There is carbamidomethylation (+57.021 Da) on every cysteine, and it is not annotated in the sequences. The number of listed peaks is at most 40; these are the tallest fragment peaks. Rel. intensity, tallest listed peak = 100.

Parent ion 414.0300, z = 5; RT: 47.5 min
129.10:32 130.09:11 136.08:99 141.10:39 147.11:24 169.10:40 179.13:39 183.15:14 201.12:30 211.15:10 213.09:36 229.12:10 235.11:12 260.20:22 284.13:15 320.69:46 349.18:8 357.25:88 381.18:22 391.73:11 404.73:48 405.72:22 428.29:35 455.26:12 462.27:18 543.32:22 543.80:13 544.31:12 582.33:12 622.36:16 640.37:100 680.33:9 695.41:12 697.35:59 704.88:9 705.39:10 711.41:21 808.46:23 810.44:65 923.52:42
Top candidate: DLKPENLLYATPAPDAPLK
Certainty: 0.99
Mods: none
Elemental formula: C95H152N22O29
Intensity explained: 96%
Bond coverage: 14 of 18
Organism: Homo sapiens
Observed mass: 2065.114 Da
Order taken from the database: D1-L2, K3-N6
Assignments:
129.10 32 y1-H2O
130.09 11 y1-NH3
136.08 99 imm(Y)
141.10 39 internal PA-CO
147.11 24 y1
169.10 40 internal PA
179.13 39 y3++
183.15 14 internal PL-CO
201.12 30 a2
211.15 10 internal PL
213.09 36 internal PD
229.12 10 b2
235.11 12 internal YA
260.20 22 y2
284.13 15 internal APD
320.69 46 y6++
349.18 8 b6++
357.25 88 y3
381.18 22 internal PAPD
391.73 11 none
404.73 48 y8++
405.72 22 b7++
428.29 35 y4
455.26 12 y9++
462.27 18 b8++
543.32 22 y5
543.80 13 b9++
544.31 12 none
582.33 12 none
622.36 16 y6-H2O
640.37 100 y6
680.33 9 b6-NH3
695.41 12 none
697.35 59 b6
704.88 9 b13-H2O++
705.39 10 b13-H2O++ M+1
711.41 21 y7
808.46 23 y8
810.44 65 b7
923.52 42 b8

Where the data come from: The sample analysed here came from Homo sapiens. Cleaved with trypsin. Precursor fragmentation: HCD.